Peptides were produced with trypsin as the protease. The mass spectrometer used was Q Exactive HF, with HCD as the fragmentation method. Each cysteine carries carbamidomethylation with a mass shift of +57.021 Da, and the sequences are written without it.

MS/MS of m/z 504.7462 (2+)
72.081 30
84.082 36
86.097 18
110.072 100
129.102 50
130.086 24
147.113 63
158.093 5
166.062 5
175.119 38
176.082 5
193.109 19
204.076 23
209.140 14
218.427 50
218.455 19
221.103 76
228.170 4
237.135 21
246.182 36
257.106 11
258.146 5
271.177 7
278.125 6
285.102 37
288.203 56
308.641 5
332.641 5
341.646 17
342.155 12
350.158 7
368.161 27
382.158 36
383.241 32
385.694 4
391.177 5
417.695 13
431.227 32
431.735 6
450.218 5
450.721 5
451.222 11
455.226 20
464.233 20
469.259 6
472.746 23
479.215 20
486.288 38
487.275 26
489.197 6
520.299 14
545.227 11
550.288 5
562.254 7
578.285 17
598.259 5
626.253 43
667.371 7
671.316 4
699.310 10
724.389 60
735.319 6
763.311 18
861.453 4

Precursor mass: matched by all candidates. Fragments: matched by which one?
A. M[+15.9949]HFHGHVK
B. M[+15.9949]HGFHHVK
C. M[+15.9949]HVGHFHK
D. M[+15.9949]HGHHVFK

B. Compare the matched b and y ions: 10 for A, 13 for B, 6 for C and 6 for D.

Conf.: firm, 99%
Assigned peaks: immonium V = 72.081 | immonium K-17 = 84.082 | immonium H = 110.072 | y1-18 = 129.102 | y1-17 = 130.086 | y1 = 147.113 | int HV-28 = 209.140 | b2-64 = 221.103 | y2-18 = 228.170 | int HV = 237.135 | y2 = 246.182 | a2 = 257.106 | b3-64 = 278.125 | b2 = 285.102 | int HGF = 342.155 | b6^2+ = 382.158 | y3 = 383.241 | y7^2+ = 431.227 | parent-64^2+ = 472.746 | int HGFH = 479.215 | b4 = 489.197 | y4 = 520.299 | b5-64 = 562.254 | a5 = 598.259 | b5 = 626.253 | y5 = 667.371 | b6-64 = 699.310 | y6 = 724.389 | a6 = 735.319 | b6 = 763.311 | y7 = 861.453